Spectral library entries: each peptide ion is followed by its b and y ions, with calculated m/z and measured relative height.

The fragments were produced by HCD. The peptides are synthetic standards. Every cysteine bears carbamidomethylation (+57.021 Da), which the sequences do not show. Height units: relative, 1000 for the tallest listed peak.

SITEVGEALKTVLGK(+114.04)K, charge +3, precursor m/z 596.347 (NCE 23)
793.96|1000 = y14++
201.12|170 = b2
629.38|130 = y11++
678.91|100 = y12++
743.44|100 = y13++
559.36|70 = y4
302.17|30 = b3
446.27|30 = y3
431.21|20 = b4
530.28|20 = b5
565.31|20 = b11++
614.84|20 = b12++
147.11|10 = y1
600.87|10 = y10++
759.47|10 = y6

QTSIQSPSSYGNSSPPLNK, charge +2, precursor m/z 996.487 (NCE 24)
1347.65|1000 = y13
568.35|903 = y5
1434.69|613 = y14
1562.74|290 = y15
913.47|247 = y9
430.23|161 = b4
558.29|161 = b5
1424.63|151 = b14
230.11|140 = b2
645.32|140 = b6
655.38|129 = y6
1076.54|129 = y10
261.16|108 = y2
1163.57|108 = y11
471.29|97 = y4
781.88|97 = y15++
881.93|97 = y17++
674.33|86 = y13++
742.41|86 = y7
1250.60|86 = y12
317.15|75 = b3
717.85|75 = y14++
838.42|54 = y16++
856.45|54 = y8
1079.50|43 = b10
1675.83|43 = y16
1762.86|43 = y17
147.11|32 = y1
829.41|32 = b8
932.46|32 = y18++
916.44|21 = b9
1337.60|21 = b13
1521.68|21 = b15
1136.52|11 = b11
1731.82|11 = b17

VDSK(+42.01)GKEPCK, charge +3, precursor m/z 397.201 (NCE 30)
545.76|1000 = y9++
488.25|990 = y8++
404.20|920 = y3
718.36|910 = y6
444.73|400 = y7++
147.11|390 = y1
307.14|280 = y2
215.10|200 = b2
533.24|90 = y4
888.46|90 = y7

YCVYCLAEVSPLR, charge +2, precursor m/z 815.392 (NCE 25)
1207.61|1000 = y10
324.10|860 = b2
771.44|810 = y7
472.29|750 = y4
1044.55|690 = y9
1306.68|680 = y11
423.17|640 = b3
700.40|420 = y6
884.52|350 = y8
385.26|310 = y3
571.36|280 = y5
1158.50|150 = b9
586.23|130 = b4
859.35|110 = b6
746.26|90 = b5
930.38|90 = b7
1059.43|90 = b8
733.86|80 = y12++
175.12|70 = y1
1245.53|50 = b10